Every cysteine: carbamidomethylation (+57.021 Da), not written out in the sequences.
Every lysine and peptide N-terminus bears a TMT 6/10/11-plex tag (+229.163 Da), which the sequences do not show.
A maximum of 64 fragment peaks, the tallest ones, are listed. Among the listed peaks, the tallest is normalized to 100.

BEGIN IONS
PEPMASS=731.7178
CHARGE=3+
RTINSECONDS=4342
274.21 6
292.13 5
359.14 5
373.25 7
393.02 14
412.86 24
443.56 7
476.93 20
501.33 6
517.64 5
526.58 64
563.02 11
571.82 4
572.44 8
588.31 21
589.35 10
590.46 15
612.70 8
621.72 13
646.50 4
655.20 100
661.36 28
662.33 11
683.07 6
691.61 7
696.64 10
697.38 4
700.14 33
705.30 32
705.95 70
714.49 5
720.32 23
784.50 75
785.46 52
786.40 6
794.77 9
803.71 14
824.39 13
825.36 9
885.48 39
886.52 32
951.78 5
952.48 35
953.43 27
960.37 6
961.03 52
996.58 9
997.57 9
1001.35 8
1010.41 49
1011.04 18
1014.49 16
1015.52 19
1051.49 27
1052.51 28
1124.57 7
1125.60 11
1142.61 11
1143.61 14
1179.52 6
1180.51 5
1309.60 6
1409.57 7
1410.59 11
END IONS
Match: DGTSAYQVQETPVSQVVR
Estimated confidence: firm, 99%
Mods: only the fixed ones | Chemical formula: C91[13C]4H154N25[15N]O33 | Theoretical neutral mass: 2192.1276 Da | Precursor mass error: +1.8 ppm | Intensity explained: 54% | Bond coverage: 12 of 17 | From protein: NEDD4-binding protein 2 (N4BP2, Q86UW6) | Observed mass: 2192.132 Da
Assigned peaks: y2 274.21, y3 373.25, y7^2 393.02, b6^2 412.86, b7^2 476.93, y4 501.33, y10-H2O^2 563.02, y10^2 571.82, y5 588.31, y5 M+1 589.35, b9^2 590.46, y11^2 621.72, b10^2 655.20, b5 661.36, b5 M+1 662.33, b11^2 705.30, y7 784.50, b13^2 803.71, b6 824.39, b6 M+1 825.36, y8 885.48, b7 952.48, b16^2 960.37, y9-H2O 996.58, b17^2 1010.41, y9 1014.49, b8 1051.49, y10-H2O 1124.57, y10-NH3 1125.60, y10 1142.61, b9 1179.52, b9 M+1 1180.51, b11 1409.57

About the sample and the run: Species: Homo sapiens. Conditions of this sample: run type: fraction series; strain: Jurkat; material: cells; health: T-cell acute lymphoblastic leukemia cell line; time: 4 hours; tmt channels: vehicle (DMSO) x3, ALV1 1 µM, ALV2 1 µM; fraction: 5. enzyme=trypsin. The instrument was Orbitrap Fusion Lumos, and the fragmentation method was CID. MS2 resolution: low (0.5 m/z tolerance).